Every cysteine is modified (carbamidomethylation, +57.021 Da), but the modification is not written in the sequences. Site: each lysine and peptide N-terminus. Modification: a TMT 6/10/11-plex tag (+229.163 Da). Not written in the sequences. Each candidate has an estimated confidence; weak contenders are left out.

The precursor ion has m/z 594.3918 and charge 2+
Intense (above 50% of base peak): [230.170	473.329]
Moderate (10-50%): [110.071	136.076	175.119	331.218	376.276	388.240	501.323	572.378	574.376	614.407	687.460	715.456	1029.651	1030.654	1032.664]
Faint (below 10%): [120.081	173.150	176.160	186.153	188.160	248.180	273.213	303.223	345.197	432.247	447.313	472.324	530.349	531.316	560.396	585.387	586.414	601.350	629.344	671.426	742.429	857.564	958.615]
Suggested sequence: TGLITPK, very strong
Mass error: -0.0 ppm; Intensity explained: 64%; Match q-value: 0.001; Organism: Rattus norvegicus; Measured neutral mass: 1186.769 Da
Matched peaks: 376.276 y1 | 473.329 y2 | 574.376 y3 | 687.460 y4 | 857.564 y6 | 331.218 b1 | 388.240 b2 | 501.323 b3 | 614.407 b4 | 715.456 b5 | 303.223 a1 | 586.414 a4 | 585.387 parent-H2O^2 | 230.170 intact tag

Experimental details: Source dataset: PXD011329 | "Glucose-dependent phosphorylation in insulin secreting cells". The sample under study is from Rattus norvegicus. Experimental condition: strain: INS-1E; material: cell lysate; medium: Krebs-Ringer bicarbonate HEPES buffer; multiplexed conditions: high glucose 16.7 mM and low glucose 2.5 mM at 5, 30 and 60 min. Digested with trypsin. Which instrument? LTQ Orbitrap Elite.